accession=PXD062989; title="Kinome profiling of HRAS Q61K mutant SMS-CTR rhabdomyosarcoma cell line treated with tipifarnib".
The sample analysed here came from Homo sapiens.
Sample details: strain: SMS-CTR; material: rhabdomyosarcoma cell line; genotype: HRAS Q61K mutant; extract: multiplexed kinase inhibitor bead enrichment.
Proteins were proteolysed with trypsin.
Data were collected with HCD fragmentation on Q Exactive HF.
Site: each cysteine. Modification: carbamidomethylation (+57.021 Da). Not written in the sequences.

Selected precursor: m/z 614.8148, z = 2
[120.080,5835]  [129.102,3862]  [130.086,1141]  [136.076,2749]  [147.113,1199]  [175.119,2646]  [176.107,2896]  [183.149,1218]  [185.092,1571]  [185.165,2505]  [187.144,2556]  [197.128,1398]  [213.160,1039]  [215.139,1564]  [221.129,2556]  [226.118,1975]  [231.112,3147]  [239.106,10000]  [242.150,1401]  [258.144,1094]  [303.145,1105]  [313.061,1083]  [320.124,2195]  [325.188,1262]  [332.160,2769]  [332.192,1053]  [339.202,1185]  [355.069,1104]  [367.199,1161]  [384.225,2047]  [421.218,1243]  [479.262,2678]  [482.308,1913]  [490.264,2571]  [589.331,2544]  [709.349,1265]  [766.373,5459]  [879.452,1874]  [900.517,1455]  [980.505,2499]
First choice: FTTLGTEFGQK (99%)
Molecular formula: C56H85N13O18 | Intensity explained: 40% | Cleavages seen: 7 of 10 | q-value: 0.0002 | Source protein: Sacsin (SACS, Q9NZJ4) | Position in protein: 2515-2525 | Species: Homo sapiens | Measured neutral mass: 1227.615 Da | Specificity: one end was not made by the enzyme
Peak labels: 120.080 -> Imm-F, 129.102 -> y1-H2O, 130.086 -> y1-NH3, 147.113 -> y1, 221.129 -> a2, 231.112 -> b2-H2O, 258.144 -> y2-NH3, 332.160 -> b3-H2O, 332.192 -> y3, 479.262 -> y4, 709.349 -> y6, 766.373 -> y7, 879.452 -> y8, 980.505 -> y9